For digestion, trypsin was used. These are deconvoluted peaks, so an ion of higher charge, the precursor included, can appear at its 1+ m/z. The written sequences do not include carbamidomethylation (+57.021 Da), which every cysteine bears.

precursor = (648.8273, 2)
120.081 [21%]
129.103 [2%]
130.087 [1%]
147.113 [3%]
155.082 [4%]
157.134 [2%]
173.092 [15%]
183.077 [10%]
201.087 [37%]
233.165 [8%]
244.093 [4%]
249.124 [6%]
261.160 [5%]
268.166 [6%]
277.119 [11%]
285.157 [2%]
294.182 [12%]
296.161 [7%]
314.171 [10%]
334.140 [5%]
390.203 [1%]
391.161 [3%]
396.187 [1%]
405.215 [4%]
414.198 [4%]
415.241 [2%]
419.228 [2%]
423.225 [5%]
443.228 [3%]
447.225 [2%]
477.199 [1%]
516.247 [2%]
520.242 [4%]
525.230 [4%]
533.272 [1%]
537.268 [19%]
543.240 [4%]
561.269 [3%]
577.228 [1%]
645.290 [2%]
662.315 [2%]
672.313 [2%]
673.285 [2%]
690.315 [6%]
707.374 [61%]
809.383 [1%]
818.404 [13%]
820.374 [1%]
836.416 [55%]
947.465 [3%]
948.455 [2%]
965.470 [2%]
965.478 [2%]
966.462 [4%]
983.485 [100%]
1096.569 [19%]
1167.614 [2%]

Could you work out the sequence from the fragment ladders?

The neutral mass calculated from the precursor m/z 648.8273 and charge 2+ is 1295.640 Da.

Stepping through the y ions from the C-terminus, beginning from water plus a proton (19.018):
y1 147.113: +128.095 = K
y2 294.182: +147.069 = F
y3 423.225: +129.043 = E
y4 537.268: +114.043 = N
y6 707.374: +170.106 = a gap that fits A + V, or G + L/I (order open)
y7 836.416: +129.042 = E
y8 983.485: +147.069 = F
y9 1096.569: +113.084 = L/I
y10 1167.614: +71.045 = A
Gap from the last y ion to MH+: 129.03 = E

b series, read from the N-terminus, beginning at a proton (1.007):
b2 201.087: +200.080 = a gap that fits A + E (order open)
b3 314.171: +113.084 = L/I

So far the sequence reads EALFE<170.106>NEFK, with masses in place of the unread parts. I and L are not distinguished.

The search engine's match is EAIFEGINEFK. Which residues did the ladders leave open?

170.106 = GI (calculated 170.106)
Its calculated mass is 1295.640 Da, and the precursor gives 1295.640.

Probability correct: 99%
Fragment assignments:
y1 +K: 147.113
y2 +F: 294.182
y3 +E: 423.225
y4 +N: 537.268
y6 +GI: 707.374
y7 +E: 836.416
y8 +F: 983.485
y9 +I: 1096.569
y10 +A: 1167.614
b2 +EA: 201.087
b3 +I: 314.171
y1-H2O: 129.103
y1-NH3: 130.087
y3-H2O: 405.215
y4-NH3: 520.242
y7-H2O: 818.404
y8-H2O: 965.470
y8-NH3: 966.462
b2-H2O: 183.077
b3-H2O: 296.161
b4-H2O: 443.228
a2: 173.092
int IF-CO: 233.165
int NE: 244.093
int FE-CO: 249.124
int IF: 261.160
int FE: 277.119
int GIN: 285.157
int FEG: 334.140
int IFE: 390.203
int NEF: 391.161
int EGIN: 414.198
int IFEG: 447.225
immonium F: 120.081